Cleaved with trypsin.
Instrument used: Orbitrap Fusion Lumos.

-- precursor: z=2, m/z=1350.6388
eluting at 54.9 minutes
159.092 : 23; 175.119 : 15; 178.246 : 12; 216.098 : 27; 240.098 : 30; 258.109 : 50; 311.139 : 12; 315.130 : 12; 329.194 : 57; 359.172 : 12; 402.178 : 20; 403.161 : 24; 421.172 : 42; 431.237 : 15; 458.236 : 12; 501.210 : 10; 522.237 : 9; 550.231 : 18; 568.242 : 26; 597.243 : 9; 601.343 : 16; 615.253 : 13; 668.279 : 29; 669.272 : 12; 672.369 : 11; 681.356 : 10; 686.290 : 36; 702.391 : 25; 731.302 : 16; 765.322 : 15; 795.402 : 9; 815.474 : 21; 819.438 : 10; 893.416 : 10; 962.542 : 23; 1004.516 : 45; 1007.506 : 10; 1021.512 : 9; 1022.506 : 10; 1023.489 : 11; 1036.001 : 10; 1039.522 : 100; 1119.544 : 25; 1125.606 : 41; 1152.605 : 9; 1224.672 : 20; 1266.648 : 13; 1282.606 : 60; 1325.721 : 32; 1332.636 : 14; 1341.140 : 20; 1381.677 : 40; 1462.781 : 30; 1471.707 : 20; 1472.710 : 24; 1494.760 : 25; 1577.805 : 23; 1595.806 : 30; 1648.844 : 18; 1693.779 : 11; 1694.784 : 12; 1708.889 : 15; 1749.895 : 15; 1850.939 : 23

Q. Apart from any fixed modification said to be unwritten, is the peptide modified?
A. The answer is no.

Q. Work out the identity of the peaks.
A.
159.092,immonium W
175.119,y1
216.098,b2
329.194,y3
402.178,b3
458.236,y4
672.369,y6
819.438,y7
1004.516,y9
1119.544,y10
1282.606,y11
1381.677,y12
1494.760,y13
1577.805,y14-H2O
1595.806,y14
1708.889,y15

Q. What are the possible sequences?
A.
1) SQWMSENELTLVYDGQFTLEPGR 99%

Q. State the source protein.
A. Uncharacterized protein (CTM46_00600, A0A2D3LHS1), residues 910 to 932 (not unique: other genes encoding it, 12).

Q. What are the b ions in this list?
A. b2 and b3.

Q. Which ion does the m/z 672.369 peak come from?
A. m/z 672.369 is labelled y6, which refers to the last 6 residues (TLEPGR), charge 1+.